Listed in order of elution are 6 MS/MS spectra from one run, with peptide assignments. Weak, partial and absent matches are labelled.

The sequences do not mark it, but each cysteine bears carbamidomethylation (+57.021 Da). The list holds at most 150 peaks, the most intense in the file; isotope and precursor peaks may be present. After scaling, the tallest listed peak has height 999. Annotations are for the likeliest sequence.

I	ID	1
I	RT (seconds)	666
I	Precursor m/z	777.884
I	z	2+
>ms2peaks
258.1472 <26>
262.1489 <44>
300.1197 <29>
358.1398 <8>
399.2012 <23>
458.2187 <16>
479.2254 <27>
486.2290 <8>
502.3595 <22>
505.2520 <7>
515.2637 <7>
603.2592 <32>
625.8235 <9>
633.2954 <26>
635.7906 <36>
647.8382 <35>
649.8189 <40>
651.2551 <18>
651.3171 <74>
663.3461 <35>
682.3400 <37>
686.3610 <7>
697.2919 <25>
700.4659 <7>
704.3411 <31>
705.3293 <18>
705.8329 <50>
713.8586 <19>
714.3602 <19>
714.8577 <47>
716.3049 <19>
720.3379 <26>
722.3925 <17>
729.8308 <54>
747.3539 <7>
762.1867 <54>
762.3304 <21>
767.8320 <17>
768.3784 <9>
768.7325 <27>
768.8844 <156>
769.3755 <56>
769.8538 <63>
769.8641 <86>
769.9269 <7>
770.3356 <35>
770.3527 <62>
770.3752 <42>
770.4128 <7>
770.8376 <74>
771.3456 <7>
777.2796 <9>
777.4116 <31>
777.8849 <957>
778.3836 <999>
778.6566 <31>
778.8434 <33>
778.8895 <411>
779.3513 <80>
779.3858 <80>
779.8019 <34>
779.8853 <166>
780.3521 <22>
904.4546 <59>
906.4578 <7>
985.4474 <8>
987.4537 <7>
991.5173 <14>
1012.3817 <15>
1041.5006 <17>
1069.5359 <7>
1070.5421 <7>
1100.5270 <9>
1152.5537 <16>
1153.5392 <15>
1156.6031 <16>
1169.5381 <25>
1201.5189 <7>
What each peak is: [(399.2012, "y3 +HDK"), (486.2290, "y4 +S"), (704.3411, "y6 +FA"), (904.4546, "y8 +SI"), (1041.5006, "y9 +H"), (258.1472, "b2 +EK"), (651.3171, "b5 +QQH"), (1069.5359, "b9"), (1152.5537, "y10-NH3"), (720.3379, "b6-H2O"), (768.8844, "parent-H2O^2+"), (769.3755, "parent-NH3^2+"), (777.8849, "parent^2+"), (778.3836, "parent^2+ 13C"), (778.8895, "parent^2+ 13C2"), (779.3858, "parent^2+ 13C3"), (1070.5421, "b9 13C")]
ID: EKQQHSIFASHDK
P(correct): 99%
Chemical formula: C67H103N21O22
Calculated mass: 1553.7587 Da

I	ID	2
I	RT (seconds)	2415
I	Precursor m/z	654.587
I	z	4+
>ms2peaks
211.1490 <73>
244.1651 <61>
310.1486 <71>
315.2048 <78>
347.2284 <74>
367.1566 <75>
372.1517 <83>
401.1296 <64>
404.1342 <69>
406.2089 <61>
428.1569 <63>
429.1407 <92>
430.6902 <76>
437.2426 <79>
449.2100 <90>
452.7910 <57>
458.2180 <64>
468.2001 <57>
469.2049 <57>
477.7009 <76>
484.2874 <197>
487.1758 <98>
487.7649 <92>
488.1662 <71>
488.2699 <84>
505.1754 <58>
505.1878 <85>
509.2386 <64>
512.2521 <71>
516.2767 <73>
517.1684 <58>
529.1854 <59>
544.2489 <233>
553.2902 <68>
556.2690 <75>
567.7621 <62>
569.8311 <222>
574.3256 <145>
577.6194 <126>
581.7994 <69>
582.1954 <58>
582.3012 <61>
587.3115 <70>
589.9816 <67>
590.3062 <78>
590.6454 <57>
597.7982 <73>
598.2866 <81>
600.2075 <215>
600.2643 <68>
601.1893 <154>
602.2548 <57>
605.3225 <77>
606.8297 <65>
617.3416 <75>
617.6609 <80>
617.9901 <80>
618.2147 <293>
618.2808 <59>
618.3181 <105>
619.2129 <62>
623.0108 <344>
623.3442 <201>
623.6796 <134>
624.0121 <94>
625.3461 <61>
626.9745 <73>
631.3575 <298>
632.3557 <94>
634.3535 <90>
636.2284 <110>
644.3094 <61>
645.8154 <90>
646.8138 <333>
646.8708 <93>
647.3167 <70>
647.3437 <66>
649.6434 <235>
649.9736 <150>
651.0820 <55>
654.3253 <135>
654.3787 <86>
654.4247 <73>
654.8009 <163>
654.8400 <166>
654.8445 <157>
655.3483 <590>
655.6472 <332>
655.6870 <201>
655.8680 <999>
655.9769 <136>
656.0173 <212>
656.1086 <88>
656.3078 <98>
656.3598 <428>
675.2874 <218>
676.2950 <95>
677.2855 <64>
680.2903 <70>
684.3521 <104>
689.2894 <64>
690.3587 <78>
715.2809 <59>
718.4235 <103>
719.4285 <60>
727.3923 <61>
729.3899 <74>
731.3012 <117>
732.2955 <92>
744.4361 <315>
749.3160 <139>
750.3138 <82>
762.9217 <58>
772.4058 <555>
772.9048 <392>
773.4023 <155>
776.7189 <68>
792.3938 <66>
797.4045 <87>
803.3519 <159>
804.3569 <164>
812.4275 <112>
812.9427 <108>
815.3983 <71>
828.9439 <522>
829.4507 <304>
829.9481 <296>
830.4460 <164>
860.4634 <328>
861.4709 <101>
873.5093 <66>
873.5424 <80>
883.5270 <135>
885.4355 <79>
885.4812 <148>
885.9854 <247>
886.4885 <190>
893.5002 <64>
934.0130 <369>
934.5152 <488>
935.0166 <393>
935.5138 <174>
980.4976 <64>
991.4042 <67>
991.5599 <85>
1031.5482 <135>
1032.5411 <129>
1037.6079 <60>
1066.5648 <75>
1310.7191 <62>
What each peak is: [(244.1651, "y2 +PK"), (315.2048, "y3 +A"), (860.4634, "y7"), (606.8297, "y10^2+ +SHK"), (437.2426, "y11^3+ +P"), (772.4058, "y13^2+ +SF"), (828.9439, "y14^2+ +L"), (885.4812, "y15^2+ +L"), (934.0130, "y16^2+ +P"), (623.0108, "y16^3+"), (636.2284, "b6"), (749.3160, "b7 +L"), (618.3181, "b17^3+"), (517.1684, "b5-H2O"), (618.2147, "b6-H2O"), (731.3012, "b7-H2O"), (732.2955, "b7-NH3"), (619.2129, "b6-H2O 13C"), (623.3442, "y16^3+ 13C"), (623.6796, "y16^3+ 13C2"), (624.0121, "y16^3+ 13C3"), (750.3138, "b7 13C"), (772.9048, "y13^2+ 13C"), (773.4023, "y13^2+ 13C2"), (829.4507, "y14^2+ 13C"), (829.9481, "y14^2+ 13C2"), (830.4460, "y14^2+ 13C3"), (861.4709, "y7 13C"), (885.9854, "y15^2+ 13C"), (886.4885, "y15^2+ 13C2"), (934.5152, "y16^2+ 13C"), (935.0166, "y16^2+ 13C2"), (935.5138, "y16^2+ 13C3")]
ID: MDSNSTLPLLSFPSHKPYWVAPK
P(correct): 99%
Chemical formula: C122H183N29O33S
Calculated mass: 2614.3254 Da

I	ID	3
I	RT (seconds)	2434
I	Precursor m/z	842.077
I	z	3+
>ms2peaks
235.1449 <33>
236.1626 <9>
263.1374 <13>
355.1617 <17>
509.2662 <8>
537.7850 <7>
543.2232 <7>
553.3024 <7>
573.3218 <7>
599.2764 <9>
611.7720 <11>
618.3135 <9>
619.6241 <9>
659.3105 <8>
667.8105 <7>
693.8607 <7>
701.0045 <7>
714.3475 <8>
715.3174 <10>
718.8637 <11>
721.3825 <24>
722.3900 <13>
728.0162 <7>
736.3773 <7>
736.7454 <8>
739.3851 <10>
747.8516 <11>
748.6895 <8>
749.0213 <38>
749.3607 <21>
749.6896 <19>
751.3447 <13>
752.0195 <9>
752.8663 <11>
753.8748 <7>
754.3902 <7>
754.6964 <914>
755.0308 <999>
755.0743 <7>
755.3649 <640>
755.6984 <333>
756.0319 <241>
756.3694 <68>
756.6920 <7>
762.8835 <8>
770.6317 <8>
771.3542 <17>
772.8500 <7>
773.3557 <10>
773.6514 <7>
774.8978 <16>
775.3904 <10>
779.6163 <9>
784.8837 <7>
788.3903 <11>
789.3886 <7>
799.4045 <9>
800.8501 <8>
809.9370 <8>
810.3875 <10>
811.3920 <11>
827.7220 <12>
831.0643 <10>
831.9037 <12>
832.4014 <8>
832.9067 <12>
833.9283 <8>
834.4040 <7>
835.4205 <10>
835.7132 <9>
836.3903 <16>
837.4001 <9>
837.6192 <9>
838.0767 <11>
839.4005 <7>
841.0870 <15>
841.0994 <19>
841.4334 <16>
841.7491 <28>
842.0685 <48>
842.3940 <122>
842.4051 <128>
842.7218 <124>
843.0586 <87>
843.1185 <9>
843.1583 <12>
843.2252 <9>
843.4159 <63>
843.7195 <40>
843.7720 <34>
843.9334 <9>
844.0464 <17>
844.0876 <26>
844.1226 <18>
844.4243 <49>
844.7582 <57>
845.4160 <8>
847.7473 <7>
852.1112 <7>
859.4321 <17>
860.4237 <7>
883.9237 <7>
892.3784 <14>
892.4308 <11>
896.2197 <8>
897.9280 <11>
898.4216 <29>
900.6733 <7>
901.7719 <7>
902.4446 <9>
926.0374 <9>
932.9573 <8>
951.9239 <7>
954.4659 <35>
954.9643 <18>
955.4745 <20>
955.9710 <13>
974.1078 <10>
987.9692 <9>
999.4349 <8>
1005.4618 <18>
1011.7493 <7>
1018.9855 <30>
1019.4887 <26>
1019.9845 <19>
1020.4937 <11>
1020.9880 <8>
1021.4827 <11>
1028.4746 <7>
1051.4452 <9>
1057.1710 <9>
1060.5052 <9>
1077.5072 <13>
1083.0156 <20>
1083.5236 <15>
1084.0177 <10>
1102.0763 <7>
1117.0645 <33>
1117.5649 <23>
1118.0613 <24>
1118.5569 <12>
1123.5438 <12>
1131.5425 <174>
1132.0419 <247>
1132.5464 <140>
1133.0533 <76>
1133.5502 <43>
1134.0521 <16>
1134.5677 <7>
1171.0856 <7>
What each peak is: [(721.3825, "y6"), (553.3024, "y9^2+ +LRD"), (774.8978, "y12^2+ +QWE"), (897.9280, "y14^2+ +MD"), (954.4659, "y15^2+ +L"), (1018.9855, "y16^2+ +E"), (1083.0156, "y17^2+ +Q"), (1131.5425, "y18^2+ +P"), (754.6964, "y18^3+"), (263.1374, "b2 +YV"), (599.2764, "b5-H2O"), (235.1449, "a2"), (836.3903, "parent-NH3^3+"), (842.0685, "parent^3+"), (355.1617, "PQE internal"), (722.3900, "y6 13C"), (755.0308, "y18^3+ 13C"), (755.3649, "y18^3+ 13C2"), (755.6984, "y18^3+ 13C3"), (842.4051, "parent^3+ 13C"), (954.9643, "y15^2+ 13C"), (955.4745, "y15^2+ 13C2"), (955.9710, "y15^2+ 13C3"), (1019.4887, "y16^2+ 13C"), (1019.9845, "y16^2+ 13C2"), (1020.4937, "y16^2+ 13C3"), (1083.5236, "y17^2+ 13C"), (1084.0177, "y17^2+ 13C2"), (1132.0419, "y18^2+ 13C"), (1132.5464, "y18^2+ 13C2"), (1133.0533, "y18^2+ 13C3")]
ID: YVPQELMDQWELRDPVTNYK
P(correct): 90%
Chemical formula: C114H170N28O35S
Calculated mass: 2523.2104 Da

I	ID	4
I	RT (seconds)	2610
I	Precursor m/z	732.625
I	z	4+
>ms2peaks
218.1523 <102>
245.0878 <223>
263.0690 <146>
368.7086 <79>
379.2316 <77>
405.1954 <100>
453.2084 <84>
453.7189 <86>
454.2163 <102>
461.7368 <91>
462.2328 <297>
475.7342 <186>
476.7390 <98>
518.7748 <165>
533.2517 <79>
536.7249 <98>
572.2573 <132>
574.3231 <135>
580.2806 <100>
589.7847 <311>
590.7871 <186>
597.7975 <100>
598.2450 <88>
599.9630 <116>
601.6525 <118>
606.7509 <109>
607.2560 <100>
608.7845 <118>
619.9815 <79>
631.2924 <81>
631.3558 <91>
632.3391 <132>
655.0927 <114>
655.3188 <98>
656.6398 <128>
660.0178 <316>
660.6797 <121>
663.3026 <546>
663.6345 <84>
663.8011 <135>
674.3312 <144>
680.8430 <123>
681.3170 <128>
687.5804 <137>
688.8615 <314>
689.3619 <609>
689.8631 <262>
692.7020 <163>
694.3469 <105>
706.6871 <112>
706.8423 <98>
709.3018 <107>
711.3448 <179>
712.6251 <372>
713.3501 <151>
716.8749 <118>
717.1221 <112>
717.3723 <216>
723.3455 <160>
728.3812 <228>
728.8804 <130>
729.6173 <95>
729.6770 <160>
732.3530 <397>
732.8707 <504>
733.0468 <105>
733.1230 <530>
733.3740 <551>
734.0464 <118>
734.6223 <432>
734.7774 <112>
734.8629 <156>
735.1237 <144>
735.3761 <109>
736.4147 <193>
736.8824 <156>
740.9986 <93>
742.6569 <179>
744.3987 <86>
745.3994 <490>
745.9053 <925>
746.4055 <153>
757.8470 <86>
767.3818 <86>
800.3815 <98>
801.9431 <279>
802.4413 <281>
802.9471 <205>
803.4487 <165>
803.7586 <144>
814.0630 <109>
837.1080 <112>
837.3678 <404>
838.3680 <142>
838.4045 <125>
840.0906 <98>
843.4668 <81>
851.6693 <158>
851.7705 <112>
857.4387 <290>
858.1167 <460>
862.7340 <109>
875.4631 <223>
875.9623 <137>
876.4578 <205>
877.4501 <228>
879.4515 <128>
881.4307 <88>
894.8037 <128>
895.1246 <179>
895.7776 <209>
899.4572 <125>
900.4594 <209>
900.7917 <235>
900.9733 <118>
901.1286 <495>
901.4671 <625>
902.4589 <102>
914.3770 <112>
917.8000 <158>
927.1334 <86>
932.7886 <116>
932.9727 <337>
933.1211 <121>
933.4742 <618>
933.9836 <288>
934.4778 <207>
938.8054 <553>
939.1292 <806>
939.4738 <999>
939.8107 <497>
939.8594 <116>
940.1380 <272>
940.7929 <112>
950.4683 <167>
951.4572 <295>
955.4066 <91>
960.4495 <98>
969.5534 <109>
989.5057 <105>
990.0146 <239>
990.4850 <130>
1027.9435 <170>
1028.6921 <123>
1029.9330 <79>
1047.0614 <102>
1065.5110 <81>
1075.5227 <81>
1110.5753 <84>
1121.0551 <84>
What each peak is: [(218.1523, "y2 +AK"), (574.3231, "y10^2+"), (631.3558, "y11^2+ +N"), (688.8615, "y12^2+ +D"), (745.3994, "y13^2+ +I"), (801.9431, "y14^2+ +L"), (875.4631, "y15^2+ +M(+15.99)"), (932.9727, "y16^2+ +D"), (989.5057, "y17^2+ +L"), (660.0178, "y17^3+"), (857.4387, "y22^3+"), (900.4594, "y23^3+ +E"), (938.8054, "y24^3+ +D"), (572.2573, "b5"), (709.3018, "b6 +H"), (837.3678, "b7 +Q"), (950.4683, "b8 +I"), (475.7342, "b8^2+"), (589.7847, "b10^2+ +LD"), (663.3026, "b11^2+ +M(+15.99)"), (736.8824, "y13-NH3^2+"), (843.4668, "y15-CH4SO^2+"), (900.9733, "y16-CH4SO^2+"), (711.3448, "b12-NH3^2+"), (767.3818, "b13-H2O^2+"), (681.3170, "a6"), (728.3812, "parent-NH3^4+"), (663.8011, "b11^2+ 13C"), (802.4413, "y14^2+ 13C"), (802.9471, "y14^2+ 13C2"), (803.4487, "y14^2+ 13C3"), (838.3680, "b7 13C"), (875.9623, "y15^2+ 13C"), (876.4578, "y15^2+ 13C2"), (900.7917, "y23^3+ 13C"), (901.1286, "y23^3+ 13C2"), (901.4671, "y23^3+ 13C3"), (933.4742, "y16^2+ 13C"), (933.9836, "y16^2+ 13C2"), (934.4778, "y16^2+ 13C3"), (990.0146, "y17^2+ 13C")]
ID: LDEVDHQILDM(+15.99)LIDNTRVPFTDIAK
P(correct): 99%
Chemical formula: C128H207N33O43S
Calculated mass: 2926.4746 Da

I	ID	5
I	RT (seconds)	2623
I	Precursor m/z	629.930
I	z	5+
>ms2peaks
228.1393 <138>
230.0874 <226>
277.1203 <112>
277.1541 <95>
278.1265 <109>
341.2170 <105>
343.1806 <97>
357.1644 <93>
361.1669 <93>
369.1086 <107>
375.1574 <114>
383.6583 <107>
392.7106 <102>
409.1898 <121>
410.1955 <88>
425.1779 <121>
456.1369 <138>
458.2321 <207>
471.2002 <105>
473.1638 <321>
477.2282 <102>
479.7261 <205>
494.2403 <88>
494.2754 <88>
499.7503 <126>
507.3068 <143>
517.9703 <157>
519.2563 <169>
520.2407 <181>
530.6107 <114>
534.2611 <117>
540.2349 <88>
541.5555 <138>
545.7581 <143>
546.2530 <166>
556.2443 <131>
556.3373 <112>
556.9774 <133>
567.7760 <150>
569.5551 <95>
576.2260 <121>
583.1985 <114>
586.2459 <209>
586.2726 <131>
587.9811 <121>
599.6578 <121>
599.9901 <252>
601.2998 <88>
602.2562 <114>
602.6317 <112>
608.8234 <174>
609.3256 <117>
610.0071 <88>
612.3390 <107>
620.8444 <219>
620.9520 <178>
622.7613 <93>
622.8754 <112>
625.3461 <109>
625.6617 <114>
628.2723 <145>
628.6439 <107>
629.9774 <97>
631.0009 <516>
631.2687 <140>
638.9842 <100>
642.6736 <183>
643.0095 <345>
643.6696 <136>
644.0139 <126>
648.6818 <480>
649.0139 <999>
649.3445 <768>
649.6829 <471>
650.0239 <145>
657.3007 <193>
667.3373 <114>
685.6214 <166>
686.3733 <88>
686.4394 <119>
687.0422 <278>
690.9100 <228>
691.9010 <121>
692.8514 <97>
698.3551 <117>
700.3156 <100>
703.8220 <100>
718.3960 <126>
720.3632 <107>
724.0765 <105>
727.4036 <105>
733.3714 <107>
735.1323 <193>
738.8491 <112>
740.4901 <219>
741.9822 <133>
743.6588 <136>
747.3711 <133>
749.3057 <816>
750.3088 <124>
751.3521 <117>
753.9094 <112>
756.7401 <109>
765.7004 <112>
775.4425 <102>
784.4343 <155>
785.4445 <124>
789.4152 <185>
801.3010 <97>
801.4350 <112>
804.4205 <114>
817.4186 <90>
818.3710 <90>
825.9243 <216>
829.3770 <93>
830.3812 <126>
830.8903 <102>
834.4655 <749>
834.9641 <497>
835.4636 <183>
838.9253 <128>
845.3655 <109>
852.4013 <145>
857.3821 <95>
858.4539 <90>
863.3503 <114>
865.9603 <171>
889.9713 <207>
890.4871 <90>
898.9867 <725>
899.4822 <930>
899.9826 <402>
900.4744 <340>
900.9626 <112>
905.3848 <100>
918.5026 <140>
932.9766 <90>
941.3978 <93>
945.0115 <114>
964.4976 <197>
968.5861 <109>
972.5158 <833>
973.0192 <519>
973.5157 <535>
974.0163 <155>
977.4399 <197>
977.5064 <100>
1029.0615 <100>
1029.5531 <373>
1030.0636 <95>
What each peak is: [(740.4901, "y6"), (968.5861, "y8 +EV"), (690.9100, "y11^2+ +HFK"), (834.4655, "y14^2+ +TAD"), (898.9867, "y15^2+ +E"), (599.6578, "y15^3+"), (972.5158, "y16^2+ +F"), (648.6818, "y16^3+"), (1029.0615, "y17^2+ +I"), (686.3733, "y17^3+"), (724.0765, "y18^3+ +L"), (277.1541, "b2 +YI"), (520.2407, "b4 +NE"), (749.3057, "b6 +ND"), (775.4425, "y13-NH3^2+"), (889.9713, "y15-H2O^2+"), (890.4871, "y15-NH3^2+"), (845.3655, "b7-NH3"), (341.2170, "INL internal"), (425.1779, "TADH internal"), (471.2002, "ADHF internal"), (473.1638, "NEND internal"), (599.9901, "y15^3+ 13C"), (649.0139, "y16^3+ 13C"), (649.3445, "y16^3+ 13C2"), (649.6829, "y16^3+ 13C3"), (750.3088, "b6 13C"), (834.9641, "y14^2+ 13C"), (835.4636, "y14^2+ 13C2"), (899.4822, "y15^2+ 13C"), (899.9826, "y15^2+ 13C2"), (973.0192, "y16^2+ 13C"), (973.5157, "y16^2+ 13C2"), (974.0163, "y16^2+ 13C3")]
ID: YINENDINLIFETADHFKEVINRPIK
P(correct): 90%
Chemical formula: C143H221N37O43
Calculated mass: 3144.6244 Da

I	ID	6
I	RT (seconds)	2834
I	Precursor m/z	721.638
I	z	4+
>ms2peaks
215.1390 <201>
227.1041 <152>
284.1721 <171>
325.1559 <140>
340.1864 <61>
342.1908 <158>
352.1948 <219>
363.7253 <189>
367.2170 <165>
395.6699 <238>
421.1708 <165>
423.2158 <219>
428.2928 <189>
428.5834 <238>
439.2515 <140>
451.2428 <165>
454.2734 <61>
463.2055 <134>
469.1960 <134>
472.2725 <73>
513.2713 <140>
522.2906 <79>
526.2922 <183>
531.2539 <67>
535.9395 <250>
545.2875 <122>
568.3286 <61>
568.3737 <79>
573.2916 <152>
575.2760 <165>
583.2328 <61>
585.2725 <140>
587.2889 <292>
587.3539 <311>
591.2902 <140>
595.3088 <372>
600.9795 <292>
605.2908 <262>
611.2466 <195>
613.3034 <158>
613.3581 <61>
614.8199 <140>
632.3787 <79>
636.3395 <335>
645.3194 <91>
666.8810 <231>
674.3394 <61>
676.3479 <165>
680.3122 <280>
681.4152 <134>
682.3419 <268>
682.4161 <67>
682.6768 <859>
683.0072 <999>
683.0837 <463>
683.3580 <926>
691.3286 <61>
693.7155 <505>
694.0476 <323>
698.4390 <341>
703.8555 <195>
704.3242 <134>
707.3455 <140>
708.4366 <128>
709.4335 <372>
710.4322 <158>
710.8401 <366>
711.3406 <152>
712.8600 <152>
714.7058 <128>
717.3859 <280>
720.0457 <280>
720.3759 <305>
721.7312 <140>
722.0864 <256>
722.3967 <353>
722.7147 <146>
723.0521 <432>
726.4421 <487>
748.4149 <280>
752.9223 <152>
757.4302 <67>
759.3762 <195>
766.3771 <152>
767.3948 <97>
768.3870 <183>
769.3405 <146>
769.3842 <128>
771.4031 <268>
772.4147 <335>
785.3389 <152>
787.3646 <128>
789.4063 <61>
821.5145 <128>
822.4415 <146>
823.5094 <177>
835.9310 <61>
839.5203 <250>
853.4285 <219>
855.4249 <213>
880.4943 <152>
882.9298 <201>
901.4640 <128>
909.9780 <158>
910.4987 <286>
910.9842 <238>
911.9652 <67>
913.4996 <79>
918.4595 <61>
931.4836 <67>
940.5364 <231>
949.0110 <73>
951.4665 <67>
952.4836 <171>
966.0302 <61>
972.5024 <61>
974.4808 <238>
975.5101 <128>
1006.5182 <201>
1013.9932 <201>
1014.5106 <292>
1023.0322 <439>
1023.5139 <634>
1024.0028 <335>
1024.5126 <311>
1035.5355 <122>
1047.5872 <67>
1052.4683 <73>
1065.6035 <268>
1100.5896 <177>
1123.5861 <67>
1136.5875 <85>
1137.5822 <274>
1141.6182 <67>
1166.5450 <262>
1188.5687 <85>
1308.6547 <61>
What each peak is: [(284.1721, "y2 +HK"), (710.8401, "y12^2+"), (767.3948, "y13^2+ +L"), (853.4285, "y15^2+ +TA"), (909.9780, "y16^2+ +L"), (974.4808, "y17^2+ +E"), (1023.0322, "y18^2+ +P"), (682.3419, "y18^3+"), (613.3581, "b6"), (726.4421, "b7 +I"), (839.5203, "b8 +L"), (1065.6035, "b10 +PE"), (691.3286, "y6-NH3"), (531.2539, "y9-H2O^2+"), (645.3194, "y11-NH3^2+"), (901.4640, "y16-NH3^2+"), (1013.9932, "y18-H2O^2+"), (1014.5106, "y18-NH3^2+"), (708.4366, "b7-H2O"), (821.5145, "b8-H2O"), (1047.5872, "b10-H2O"), (717.3859, "parent-NH3^4+"), (711.3406, "y12^2+ 13C")]
ID: TGLLDLILPELTALNQVEEIEGHTHK
P(correct): 60%
Alternative assignments: TGLLDIILPELTALNQVEEIEGHTHK, probability 25%

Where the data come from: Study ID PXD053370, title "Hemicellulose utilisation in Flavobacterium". Origin (species): Flavobacterium sp. F52. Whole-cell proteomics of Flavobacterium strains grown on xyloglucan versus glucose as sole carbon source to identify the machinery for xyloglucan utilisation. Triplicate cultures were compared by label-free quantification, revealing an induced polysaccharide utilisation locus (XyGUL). Proteolytic enzyme: trypsin. Run on Orbitrap Fusion.